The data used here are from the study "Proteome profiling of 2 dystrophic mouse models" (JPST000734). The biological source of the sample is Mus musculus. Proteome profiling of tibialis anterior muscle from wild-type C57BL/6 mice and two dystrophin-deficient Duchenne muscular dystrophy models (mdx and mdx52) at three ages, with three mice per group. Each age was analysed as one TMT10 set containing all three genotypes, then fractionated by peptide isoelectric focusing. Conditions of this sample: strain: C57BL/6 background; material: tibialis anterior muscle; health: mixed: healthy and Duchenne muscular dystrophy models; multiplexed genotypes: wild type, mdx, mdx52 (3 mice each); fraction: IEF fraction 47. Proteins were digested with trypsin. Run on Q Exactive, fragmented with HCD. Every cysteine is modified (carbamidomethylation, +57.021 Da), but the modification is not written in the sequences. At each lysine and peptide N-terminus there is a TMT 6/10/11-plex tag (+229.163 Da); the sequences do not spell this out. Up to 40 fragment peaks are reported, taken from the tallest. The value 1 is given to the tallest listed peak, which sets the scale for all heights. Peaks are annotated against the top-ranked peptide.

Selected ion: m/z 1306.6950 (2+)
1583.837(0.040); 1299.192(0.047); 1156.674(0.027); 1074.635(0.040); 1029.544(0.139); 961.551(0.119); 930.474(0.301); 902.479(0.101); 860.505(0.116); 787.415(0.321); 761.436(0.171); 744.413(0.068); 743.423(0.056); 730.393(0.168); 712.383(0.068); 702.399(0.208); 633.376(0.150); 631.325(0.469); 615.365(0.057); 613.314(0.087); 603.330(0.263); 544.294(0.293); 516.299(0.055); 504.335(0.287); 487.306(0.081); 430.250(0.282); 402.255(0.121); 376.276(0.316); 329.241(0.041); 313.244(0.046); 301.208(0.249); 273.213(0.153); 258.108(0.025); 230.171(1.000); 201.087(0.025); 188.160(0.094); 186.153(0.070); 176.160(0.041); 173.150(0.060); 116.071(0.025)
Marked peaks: y1 (376.276); y2 (504.335); y3 (633.376); y4 (761.436); y5 (860.505); y6 (961.551); y7 (1074.635); y12 (1583.837); b1 (301.208); b2 (430.250); b3 (544.294); b4 (631.325); b5 (730.393); b6 (787.415); b7 (930.474); b8 (1029.544); y2-NH3 (487.306); y3-H2O (615.365); y4-H2O (743.423); y4-NH3 (744.413); b4-H2O (613.314); b5-H2O (712.383); a1 (273.213); a2 (402.255); a3 (516.299); a4 (603.330); a5 (702.399); a7 (902.479); internal GE(+14.02) (201.087); internal QE (258.108); cleaved tag (230.171)
Sequence: AENSVGE(+14.02)VSSSTFLTVQEQK (90%)
Modifications: methylation on E7 | Chemical formula: C107[13C]8H188N26[15N]2O40 | Calculated monoisotopic mass: 2611.3747 Da | Matched intensity: 93% | Cleavages seen: 15 of 19 | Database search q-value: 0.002 | Species: Mus musculus | Neutral mass: 2611.375 Da